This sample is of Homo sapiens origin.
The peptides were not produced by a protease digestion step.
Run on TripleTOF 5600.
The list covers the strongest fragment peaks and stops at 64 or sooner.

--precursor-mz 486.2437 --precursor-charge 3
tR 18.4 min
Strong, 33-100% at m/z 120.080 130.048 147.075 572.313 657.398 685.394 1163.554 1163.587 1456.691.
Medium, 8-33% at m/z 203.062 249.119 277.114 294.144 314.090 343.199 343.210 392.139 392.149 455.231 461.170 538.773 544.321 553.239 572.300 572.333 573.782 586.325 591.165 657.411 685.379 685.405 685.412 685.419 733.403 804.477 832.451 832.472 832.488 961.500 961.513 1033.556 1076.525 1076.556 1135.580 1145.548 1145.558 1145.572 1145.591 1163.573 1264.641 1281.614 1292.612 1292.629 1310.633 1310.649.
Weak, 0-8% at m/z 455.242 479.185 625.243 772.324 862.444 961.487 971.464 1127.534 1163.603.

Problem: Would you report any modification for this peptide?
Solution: No, none.

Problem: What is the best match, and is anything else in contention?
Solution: VSRQTLFEDSFQ
Estimated confidence: firm
Not ruled out: none

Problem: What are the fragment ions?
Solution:
mz,ion
147.075,y1 +Q
294.144,y2 +F
625.243,y5 +EDS
772.324,y6 +F
343.210,b3 +VSR
572.313,b5 +QT
685.394,b6 +L
343.199,b6++
832.472,b7 +F
961.513,b8 +E
1076.525,b9 +D
538.773,b9++
1163.573,b10 +S
1310.633,b11 +F
130.048,y1-NH3
277.114,y2-NH3
479.185,y4-NH3
1145.558,b10-H2O
573.782,b10-NH3++
1292.629,b11-H2O
544.321,a5
657.398,a6
804.477,a7
1135.580,a10
1456.691,parent
203.062,internal-DS
392.149,internal-FED
120.080,imm(F)